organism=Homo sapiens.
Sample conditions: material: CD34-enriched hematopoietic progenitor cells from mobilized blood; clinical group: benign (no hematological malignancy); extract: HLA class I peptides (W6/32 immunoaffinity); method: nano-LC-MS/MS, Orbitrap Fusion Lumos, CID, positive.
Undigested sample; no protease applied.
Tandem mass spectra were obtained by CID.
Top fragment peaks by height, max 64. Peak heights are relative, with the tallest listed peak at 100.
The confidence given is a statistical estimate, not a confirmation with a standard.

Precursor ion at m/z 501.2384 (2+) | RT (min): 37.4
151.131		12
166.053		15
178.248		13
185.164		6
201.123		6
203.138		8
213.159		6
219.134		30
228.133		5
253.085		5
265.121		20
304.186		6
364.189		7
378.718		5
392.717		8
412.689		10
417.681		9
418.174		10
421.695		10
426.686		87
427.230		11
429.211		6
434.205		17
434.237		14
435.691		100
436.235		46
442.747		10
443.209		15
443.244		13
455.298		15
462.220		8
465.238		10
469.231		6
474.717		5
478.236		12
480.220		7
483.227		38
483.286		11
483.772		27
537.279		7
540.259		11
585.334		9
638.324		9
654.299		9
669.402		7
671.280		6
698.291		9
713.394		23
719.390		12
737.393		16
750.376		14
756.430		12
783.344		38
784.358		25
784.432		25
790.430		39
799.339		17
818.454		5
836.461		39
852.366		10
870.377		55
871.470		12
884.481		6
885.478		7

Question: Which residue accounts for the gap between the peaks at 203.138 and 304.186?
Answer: For a gap of 101.048, the match is threonine (T), with residue mass 101.048.

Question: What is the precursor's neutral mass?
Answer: Evaluating 2 × (m/z − 1.00728) gives 1000.462 Da.

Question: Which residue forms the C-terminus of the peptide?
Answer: Leucine or isoleucine, written L/I.

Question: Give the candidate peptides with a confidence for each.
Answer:
#1 NHEVSMTAL - 99%

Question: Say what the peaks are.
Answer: 435.691 -> b8 2+; 426.686 -> b8-H2O 2+; 870.377 -> b8; 799.339 -> b7; 750.376 -> y7; 852.366 -> b8-H2O; 698.291 -> b6; 203.138 -> y2; 480.220 -> b4; 304.186 -> y3

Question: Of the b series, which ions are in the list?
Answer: b4, b6, b7 and b8.

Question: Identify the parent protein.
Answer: Transcription factor IIIB 90 kDa subunit (BRF1, Q92994), residues 200 to 208.

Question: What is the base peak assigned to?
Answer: The annotation at m/z 435.691 is b8 2+, which stands for the first 8 residues (NHEVSMTA), charge 2+.

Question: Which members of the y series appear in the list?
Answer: y2, y3 and y7.